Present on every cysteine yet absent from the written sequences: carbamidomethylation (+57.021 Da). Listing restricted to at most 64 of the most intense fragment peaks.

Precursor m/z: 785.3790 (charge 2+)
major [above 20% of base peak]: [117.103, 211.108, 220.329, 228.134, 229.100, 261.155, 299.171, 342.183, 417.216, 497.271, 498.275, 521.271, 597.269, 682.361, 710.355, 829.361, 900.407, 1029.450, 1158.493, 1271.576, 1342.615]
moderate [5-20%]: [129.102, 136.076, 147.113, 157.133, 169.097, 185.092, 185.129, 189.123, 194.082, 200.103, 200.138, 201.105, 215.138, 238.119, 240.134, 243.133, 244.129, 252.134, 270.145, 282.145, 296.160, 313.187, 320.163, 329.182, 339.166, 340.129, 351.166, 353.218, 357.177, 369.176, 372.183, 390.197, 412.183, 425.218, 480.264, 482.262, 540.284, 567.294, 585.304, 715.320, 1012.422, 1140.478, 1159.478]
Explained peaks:
  147.113 y1 +K
  261.155 y2 +N
  390.197 y3 +E
  715.320 y6 +N[-17.0265]DL
  829.361 y7 +N
  900.407 y8 +A
  1029.450 y9 +E
  1158.493 y10 +E
  1271.576 y11 +L
  1342.615 y12 +A
  228.134 b2 +VQ
  299.171 b3 +A
  129.102 y1-H2O
  244.129 y2-NH3
  372.183 y3-H2O
  1012.422 y9-NH3
  1140.478 y10-H2O
  211.108 b2-NH3
  282.145 b3-NH3
  200.138 a2
  313.187 int. QAL
  339.166 int. LEN-H2O
  357.177 int. LEN
Sequence: VQALEEANN[-17.0265]DLENK
Confidence: less likely, 30%
Alternatives: VQALEEAN[-17.0265]NDLENK (less likely, 10%)
The site of the modification is ambiguous.
Neutral mass: 1568.743 Da

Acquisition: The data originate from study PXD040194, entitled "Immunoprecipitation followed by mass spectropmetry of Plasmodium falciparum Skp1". The specimen is from Plasmodium falciparum 3D7. Cleavage enzyme: trypsin. Mass spectrometer: Q Exactive HF. Fragmentation method: HCD.